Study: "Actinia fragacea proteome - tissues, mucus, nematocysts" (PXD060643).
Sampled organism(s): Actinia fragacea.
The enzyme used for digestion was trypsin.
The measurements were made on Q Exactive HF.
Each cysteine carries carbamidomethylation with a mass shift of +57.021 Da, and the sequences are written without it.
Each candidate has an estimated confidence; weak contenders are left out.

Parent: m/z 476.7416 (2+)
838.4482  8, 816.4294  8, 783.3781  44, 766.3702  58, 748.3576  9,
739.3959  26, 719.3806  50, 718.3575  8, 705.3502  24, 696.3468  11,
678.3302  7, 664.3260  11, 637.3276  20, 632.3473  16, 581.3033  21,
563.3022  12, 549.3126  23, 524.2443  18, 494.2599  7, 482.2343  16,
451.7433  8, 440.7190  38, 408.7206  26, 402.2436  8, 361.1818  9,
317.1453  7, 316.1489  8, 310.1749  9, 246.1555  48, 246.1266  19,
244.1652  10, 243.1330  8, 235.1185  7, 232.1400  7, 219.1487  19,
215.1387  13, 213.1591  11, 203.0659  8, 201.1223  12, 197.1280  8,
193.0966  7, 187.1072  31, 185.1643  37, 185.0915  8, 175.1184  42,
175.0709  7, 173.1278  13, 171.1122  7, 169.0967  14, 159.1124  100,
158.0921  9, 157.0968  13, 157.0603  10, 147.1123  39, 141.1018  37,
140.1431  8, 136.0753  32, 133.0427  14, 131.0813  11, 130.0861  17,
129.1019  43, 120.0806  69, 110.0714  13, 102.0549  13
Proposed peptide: SVELYDAR
ID confidence: 0.99
Other candidates: none close
Modified residues: none | Calculated monoisotopic mass: 951.4662 Da | Mass error: +2.6 ppm | Bond coverage: 6 of 7 | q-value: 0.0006 | Protein: Kelch-like protein diablo (LOC116305317, A0A6P8IZ42) | Neutral mass: 951.469 Da
Peak annotations:
ion	m/z
immonium E	102.0549
immonium Y	136.0753
y1-NH3	158.0921
a2	159.1124
b2-H2O	169.0967
y1	175.1184
b2	187.1072
y2	246.1555
b3	316.1489
y3	361.1818
y4	524.2443
y5	637.3276
y6-H2O	748.3576
y6	766.3702